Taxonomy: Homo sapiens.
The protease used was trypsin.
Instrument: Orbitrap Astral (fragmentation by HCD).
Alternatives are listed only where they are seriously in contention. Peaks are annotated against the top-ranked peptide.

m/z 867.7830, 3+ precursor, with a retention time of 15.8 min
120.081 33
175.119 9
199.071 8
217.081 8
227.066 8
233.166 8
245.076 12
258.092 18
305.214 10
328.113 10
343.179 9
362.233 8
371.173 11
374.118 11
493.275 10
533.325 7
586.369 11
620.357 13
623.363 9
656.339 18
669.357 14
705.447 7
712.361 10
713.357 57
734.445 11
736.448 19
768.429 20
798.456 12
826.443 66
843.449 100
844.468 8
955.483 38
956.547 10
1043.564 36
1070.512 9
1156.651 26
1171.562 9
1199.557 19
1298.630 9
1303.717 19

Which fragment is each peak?
175.119: y1 +R
586.369: y5
843.449: y7 +PC(+57.02)
1043.564: y9 +SL
1156.651: y10 +L
1303.717: y11 +F
362.233: b1 +(+304.21)-G
493.275: b2 +M
656.339: b3 +Y
713.357: b4 +G
826.443: b5 +I
955.483: b6 +E
1070.512: b7 +N(+0.98)
1199.557: b8 +E
1298.630: b9 +V
1171.562: a8
217.081: int. EN(+0.98)-CO
227.066: int. EN(+0.98)-H2O
245.076: int. EN(+0.98)
258.092: int. PC(+57.02)
371.173: int. LPC(+57.02)
374.118: int. EN(+0.98)E
120.081: imm F
305.214: whole tag

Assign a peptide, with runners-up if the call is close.
(+304.21)-GMYGIEN(+0.98)EVFLSLPC(+57.02)ILNAR
Match probability: 0.99

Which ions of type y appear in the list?
y1, y5, y7, y9, y10 and y11.